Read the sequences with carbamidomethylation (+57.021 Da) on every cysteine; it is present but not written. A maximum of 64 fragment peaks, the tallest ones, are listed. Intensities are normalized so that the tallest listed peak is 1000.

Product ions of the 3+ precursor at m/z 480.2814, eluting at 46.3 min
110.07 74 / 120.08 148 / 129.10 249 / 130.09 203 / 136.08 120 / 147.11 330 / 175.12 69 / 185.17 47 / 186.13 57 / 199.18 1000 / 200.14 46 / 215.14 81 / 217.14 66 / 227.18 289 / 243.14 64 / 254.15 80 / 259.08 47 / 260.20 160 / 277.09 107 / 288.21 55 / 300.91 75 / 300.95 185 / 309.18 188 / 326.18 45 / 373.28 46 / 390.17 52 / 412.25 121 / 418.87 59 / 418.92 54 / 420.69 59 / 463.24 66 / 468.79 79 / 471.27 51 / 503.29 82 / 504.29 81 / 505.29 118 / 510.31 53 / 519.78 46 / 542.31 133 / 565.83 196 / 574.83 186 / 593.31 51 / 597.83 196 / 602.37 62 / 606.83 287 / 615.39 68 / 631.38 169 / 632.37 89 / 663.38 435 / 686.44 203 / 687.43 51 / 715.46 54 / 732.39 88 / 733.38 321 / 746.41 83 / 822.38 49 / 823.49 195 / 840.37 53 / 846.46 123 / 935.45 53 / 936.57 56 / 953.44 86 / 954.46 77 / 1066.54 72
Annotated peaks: 147.11 [y1 +K] | 260.20 [y2 +L] | 373.28 [y3 +L] | 615.39 [y5 +QN] | 686.44 [y6 +A] | 823.49 [y7 +H] | 412.25 [y7 2+] | 936.57 [y8 +I] | 468.79 [y8 2+] | 542.31 [y9 2+ +M[Oxidation]] | 606.83 [y10 2+ +E] | 663.38 [y11 2+ +L] | 227.18 [b2 +LL] | 1066.54 [b9] | 129.10 [y1-H2O] | 130.09 [y1-NH3] | 510.31 [y9-CH4SO 2+] | 574.83 [y10-CH4SO 2+] | 597.83 [y10-H2O 2+] | 631.38 [y11-CH4SO 2+] | 199.18 [a2] | 215.14 [internal LE-CO] | 243.14 [internal LE] | 259.08 [internal EM[Oxidation]-H2O] | 277.09 [internal EM[Oxidation]] | 390.17 [internal LEM[Oxidation]] | 110.07 [Imm-H]
Proposed sequence: LLEM[Oxidation]IHAQNLLK
Estimated confidence: confident
Could also be: n/a
Theoretical neutral mass: 1437.8014 Da; Precursor mass error: +14.6 ppm; Share of listed intensity explained: 61%; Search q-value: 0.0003; From protein: Oxygen-insensitive NADPH nitroreductase (nfsA, A0AAW9JWX4); Order not shown by the fragments: Q8-N9

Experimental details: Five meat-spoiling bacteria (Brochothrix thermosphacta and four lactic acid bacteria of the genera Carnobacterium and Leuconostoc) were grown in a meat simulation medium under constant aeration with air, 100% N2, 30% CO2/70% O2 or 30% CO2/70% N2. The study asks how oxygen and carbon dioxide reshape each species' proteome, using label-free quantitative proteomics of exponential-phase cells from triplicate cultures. Recorded for this sample: material: bacterial cells; medium: meat simulation medium; time: exponential growth phase. Protease for the digest: trypsin. Acquisition: HCD on Q Exactive HF-X.